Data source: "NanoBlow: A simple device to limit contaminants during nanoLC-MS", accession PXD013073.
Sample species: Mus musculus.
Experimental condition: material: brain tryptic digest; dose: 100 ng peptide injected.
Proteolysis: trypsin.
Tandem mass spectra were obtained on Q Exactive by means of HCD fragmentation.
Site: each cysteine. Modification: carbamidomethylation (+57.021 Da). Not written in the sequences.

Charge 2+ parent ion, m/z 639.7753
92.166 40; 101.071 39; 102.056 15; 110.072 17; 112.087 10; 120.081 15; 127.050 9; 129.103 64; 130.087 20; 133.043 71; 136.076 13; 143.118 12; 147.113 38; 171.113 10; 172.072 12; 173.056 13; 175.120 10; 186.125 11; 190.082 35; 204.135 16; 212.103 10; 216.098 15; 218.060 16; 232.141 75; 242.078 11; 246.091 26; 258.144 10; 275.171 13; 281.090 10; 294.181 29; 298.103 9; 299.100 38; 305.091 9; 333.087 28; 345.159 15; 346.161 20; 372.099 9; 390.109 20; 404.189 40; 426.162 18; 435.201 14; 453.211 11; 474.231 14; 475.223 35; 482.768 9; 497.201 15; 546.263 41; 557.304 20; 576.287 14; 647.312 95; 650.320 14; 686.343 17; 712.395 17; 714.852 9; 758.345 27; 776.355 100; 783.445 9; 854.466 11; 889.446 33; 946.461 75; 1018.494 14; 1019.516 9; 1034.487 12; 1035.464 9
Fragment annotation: imm(E) 102.056 | imm(R-NH3) 112.087 | imm(C(cam)) 133.043 | internal GL-CO 143.118 | internal GL 171.113 | b(2) 173.056 | y(1) 175.120 | internal GC 218.060 | y(2) 232.141 | a(3) 305.091 | b(3) 333.087 | b(4)-H2O 372.099 | b(4) 390.109 | y(4) 404.189 | y(5) 475.223 | y(6) 546.263 | y(7) 647.312 | y(8)-H2O 758.345 | y(8) 776.355 | y(9) 889.446 | y(10) 946.461
Proposed peptide: DGCGLETAAGN[Deamidated]GR
Chance of being right: 0.98
Next best: n/a
PTMs: deamidation on N11 | Calculated monoisotopic mass: 1277.5306 Da | Mass error: +4.2 ppm | Intensity explained: 49% | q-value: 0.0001 | From protein: Prefoldin subunit 3 (Vbp1, P61759) | Organism: Mus musculus | Precursor neutral mass: 1277.536 Da | Order not fixed by the main ion series: D1-G2, G10-N11